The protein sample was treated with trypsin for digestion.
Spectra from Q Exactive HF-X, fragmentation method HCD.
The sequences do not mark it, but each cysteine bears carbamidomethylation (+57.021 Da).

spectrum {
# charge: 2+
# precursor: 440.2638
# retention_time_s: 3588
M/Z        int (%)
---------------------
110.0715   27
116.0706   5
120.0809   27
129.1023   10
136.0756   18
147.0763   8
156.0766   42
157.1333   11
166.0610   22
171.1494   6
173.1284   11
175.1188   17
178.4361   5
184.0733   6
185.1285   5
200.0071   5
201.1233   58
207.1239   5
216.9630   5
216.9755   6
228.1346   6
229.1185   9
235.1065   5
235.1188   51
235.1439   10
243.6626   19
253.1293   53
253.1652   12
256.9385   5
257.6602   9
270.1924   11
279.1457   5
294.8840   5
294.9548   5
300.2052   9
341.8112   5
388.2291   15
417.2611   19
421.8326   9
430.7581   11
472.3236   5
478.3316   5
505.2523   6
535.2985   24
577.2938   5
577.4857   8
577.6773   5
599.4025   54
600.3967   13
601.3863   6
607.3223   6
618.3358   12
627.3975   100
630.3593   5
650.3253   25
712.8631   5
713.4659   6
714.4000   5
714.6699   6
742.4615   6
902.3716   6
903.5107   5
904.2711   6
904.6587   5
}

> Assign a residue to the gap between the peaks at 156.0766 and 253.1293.
Spacing 97.0527 -> proline (P), residue mass 97.0528.

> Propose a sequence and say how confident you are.
  LRFPLPH (highly likely)

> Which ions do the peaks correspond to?
156.08  y(1)
253.13  y(2)
270.19  b(2)
417.26  b(3)
257.66  b(4) 2+
627.40  b(5)
235.12  y(2)-H2O
253.17  b(2)-NH3
599.40  a(5)
110.07  immonium H
120.08  immonium F